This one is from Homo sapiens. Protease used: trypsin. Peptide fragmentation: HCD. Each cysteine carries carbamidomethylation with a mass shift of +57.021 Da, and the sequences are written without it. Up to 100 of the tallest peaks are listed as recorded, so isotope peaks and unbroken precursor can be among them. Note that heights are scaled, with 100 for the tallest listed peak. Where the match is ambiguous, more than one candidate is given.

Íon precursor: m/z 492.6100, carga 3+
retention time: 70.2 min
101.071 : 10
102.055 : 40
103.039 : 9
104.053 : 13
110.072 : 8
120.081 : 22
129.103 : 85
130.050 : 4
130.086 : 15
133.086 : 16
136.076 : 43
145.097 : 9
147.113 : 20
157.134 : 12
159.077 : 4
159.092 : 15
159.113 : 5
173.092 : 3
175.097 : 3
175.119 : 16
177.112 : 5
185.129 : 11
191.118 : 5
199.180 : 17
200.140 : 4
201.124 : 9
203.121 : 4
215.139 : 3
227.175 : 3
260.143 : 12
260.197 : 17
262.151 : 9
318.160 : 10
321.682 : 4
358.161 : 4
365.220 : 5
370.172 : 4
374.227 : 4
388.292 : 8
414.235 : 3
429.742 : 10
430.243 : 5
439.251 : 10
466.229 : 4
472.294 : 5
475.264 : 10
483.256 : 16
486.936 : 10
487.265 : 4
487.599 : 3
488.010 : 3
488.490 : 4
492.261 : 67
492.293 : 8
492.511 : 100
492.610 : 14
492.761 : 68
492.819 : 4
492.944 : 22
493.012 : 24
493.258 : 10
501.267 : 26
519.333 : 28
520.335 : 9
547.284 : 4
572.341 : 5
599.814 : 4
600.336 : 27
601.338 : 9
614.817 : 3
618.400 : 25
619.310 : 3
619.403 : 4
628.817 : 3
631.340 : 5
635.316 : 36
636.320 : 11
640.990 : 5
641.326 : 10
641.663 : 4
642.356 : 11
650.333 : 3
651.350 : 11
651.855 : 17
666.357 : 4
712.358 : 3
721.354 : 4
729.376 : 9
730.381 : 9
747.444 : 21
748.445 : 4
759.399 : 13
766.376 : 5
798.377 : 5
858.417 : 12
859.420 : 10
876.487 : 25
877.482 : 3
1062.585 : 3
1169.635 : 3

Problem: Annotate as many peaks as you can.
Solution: 147.113 = y1, 260.197 = y2, 388.292 = y3, 519.333 = y4, 618.400 = y5, 747.444 = y6, 374.227 = y6²⁺, 876.487 = y7, 1062.585 = y9, 414.235 = b4, 501.267 = b5, 600.336 = b6, 729.376 = b7, 858.417 = b8, 129.103 = y1-H2O, 130.086 = y1-NH3, 365.220 = y6-H2O²⁺, 429.742 = y7-H2O²⁺, 483.256 = b5-H2O, 712.358 = b7-NH3, 599.814 = b11-H2O²⁺, 572.341 = a6, 486.936 = precursor-NH3³⁺, 492.610 = precursor³⁺, 358.161 = internal VEE, 472.294 = internal VMKI, 102.055 = Imm-E, 104.053 = Imm-M, 430.243 = y7-H2O²⁺ 13C, 492.944 = precursor³⁺ 13C, 520.335 = y4 13C, 601.338 = b6 13C, 619.403 = y5 13C, 748.445 = y6 13C, 859.420 = b8 13C

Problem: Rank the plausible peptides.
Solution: KGDLSVEEVMKIK
Probability correct: 99%

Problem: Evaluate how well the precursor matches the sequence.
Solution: The m/z should be 492.6094 in theory, so the error is +1.1 ppm.

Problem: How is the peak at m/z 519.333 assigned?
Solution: The signal at m/z 519.333 corresponds to y4, namely the last 4 residues (MKIK), charge 1+.

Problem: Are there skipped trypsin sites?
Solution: Yes: after K1 and K11 (2 in all).